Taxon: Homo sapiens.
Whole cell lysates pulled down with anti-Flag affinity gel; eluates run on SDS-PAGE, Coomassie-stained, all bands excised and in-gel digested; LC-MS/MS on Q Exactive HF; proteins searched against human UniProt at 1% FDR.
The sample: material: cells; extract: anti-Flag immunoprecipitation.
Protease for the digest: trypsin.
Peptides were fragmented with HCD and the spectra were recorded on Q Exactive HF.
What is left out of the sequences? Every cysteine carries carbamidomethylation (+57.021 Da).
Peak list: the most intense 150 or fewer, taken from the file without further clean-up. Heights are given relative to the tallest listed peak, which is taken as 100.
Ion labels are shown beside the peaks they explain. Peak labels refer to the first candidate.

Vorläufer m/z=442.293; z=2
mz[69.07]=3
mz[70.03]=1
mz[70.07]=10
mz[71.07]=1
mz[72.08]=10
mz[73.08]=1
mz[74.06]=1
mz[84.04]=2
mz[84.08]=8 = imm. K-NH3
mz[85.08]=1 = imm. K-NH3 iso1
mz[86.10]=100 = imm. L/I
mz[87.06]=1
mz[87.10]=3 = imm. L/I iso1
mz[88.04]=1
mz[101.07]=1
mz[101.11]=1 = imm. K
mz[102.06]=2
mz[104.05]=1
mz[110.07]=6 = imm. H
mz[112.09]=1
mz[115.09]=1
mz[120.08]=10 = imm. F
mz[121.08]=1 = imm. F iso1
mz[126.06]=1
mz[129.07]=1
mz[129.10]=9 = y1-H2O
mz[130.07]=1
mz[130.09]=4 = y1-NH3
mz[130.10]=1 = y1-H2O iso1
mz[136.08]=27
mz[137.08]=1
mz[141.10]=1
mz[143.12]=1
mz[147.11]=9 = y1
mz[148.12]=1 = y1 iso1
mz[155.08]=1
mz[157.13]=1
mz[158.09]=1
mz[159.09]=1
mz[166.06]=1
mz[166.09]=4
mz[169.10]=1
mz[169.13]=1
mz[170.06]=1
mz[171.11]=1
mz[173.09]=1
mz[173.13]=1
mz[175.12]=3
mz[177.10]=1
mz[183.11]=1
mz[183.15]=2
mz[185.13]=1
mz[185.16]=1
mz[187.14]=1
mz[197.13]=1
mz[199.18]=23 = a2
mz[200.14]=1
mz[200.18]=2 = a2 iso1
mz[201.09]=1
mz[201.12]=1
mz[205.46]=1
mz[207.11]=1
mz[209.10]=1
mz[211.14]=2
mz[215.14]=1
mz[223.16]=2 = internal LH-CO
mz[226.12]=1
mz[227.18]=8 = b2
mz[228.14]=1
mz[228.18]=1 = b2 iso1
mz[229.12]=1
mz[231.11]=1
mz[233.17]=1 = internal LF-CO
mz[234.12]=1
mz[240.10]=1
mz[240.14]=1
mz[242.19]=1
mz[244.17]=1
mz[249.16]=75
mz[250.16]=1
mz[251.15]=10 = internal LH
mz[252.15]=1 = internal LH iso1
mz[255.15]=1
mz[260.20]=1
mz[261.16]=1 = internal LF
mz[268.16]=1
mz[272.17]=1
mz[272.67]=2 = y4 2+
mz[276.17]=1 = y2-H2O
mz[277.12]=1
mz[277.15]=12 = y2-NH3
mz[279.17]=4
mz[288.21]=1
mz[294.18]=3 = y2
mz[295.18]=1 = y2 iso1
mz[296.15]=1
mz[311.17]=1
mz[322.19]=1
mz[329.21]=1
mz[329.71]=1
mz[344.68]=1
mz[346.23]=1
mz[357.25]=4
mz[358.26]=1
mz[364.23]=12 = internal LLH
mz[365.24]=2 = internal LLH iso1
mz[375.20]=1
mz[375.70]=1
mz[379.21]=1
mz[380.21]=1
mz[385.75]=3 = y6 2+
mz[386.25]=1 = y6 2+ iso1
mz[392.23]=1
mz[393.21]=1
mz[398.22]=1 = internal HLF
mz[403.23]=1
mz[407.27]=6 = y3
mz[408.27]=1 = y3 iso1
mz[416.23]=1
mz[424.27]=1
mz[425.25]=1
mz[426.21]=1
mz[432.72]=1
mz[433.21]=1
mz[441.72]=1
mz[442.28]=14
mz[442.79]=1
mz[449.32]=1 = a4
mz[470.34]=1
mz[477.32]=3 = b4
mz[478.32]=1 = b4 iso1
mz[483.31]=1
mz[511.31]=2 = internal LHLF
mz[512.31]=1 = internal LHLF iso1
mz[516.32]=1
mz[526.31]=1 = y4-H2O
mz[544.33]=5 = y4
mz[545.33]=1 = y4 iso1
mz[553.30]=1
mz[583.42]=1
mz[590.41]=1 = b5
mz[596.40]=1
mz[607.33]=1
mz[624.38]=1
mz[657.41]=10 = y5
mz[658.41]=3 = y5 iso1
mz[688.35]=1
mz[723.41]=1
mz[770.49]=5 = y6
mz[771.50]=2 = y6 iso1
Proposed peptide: ILLHLFK [0.99]
Modified residues: none
Elemental formula: C45H74N10O8
Intensity explained: 56%
Bonds covered: 6 of 6
Source protein: Mediator of RNA polymerase II transcription subunit 12 (MED12, Q93074)
Taxon: Homo sapiens